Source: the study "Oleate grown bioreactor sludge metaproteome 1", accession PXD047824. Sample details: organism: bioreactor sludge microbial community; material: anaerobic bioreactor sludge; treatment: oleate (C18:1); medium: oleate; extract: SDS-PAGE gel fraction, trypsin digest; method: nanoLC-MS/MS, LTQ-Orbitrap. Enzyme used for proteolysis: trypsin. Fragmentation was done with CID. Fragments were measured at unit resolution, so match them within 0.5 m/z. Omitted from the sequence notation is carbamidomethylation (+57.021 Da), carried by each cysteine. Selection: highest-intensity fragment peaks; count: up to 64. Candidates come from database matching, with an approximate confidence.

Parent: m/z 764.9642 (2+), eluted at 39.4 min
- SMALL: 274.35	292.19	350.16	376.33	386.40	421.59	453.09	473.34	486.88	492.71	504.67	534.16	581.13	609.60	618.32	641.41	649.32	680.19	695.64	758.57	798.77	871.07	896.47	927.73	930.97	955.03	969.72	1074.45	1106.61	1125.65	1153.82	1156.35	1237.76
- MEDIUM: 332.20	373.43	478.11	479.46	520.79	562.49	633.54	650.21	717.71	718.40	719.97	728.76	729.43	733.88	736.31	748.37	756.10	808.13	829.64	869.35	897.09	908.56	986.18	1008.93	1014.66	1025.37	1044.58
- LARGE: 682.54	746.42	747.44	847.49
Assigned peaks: 274.35 (y2) | 373.43 (y3) | 682.54 (y6) | 1153.82 (y10) | 376.33 (b3) | 562.49 (b4) | 633.54 (b5) | 847.49 (b7) | 829.64 (b7-H2O) | 756.10 (parent-H2O(2+))
Top hit: VLYWATIPVLVVR
Confidence: probable
Modified residues: none
Formula: C76H121N17O16
Theoretical neutral mass: 1527.9177 Da
Precursor mass error: -2.5 ppm
Share of listed intensity explained: 25%
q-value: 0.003